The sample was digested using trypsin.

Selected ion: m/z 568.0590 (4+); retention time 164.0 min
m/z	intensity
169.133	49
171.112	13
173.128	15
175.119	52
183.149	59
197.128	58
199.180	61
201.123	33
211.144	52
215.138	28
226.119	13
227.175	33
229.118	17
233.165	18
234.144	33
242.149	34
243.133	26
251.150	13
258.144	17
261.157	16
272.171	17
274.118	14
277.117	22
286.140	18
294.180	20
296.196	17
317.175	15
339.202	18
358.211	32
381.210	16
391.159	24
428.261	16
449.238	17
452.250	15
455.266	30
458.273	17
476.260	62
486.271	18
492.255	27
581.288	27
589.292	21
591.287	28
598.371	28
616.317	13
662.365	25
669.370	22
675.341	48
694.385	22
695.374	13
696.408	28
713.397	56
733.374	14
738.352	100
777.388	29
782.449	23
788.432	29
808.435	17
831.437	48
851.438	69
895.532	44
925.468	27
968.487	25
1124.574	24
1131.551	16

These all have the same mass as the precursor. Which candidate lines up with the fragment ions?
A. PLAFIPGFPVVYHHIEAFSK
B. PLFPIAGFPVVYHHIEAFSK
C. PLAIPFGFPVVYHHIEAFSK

Candidate B, PLFPIAGFPVVYHHIEAFSK. Totals of matched b and y ions: 12 for A, 15 for B and 12 for C.

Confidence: secure
Ions assigned: 183.149 a2 | 211.144 b2 | 234.144 y2 | 242.149 internal IAG | 296.196 internal PVV | 339.202 internal PIAG | 358.211 b3 | 381.210 y3 | 452.250 y4 | 455.266 b4 | 476.260 y12^3 | 486.271 internal PIAGF | 581.288 y5 | 694.385 y6 | 696.408 b7 | 733.374 internal PVVYHH | 788.432 b14^2 | 831.437 y7 | 851.438 y15^2 | 968.487 y8 | 1131.551 y9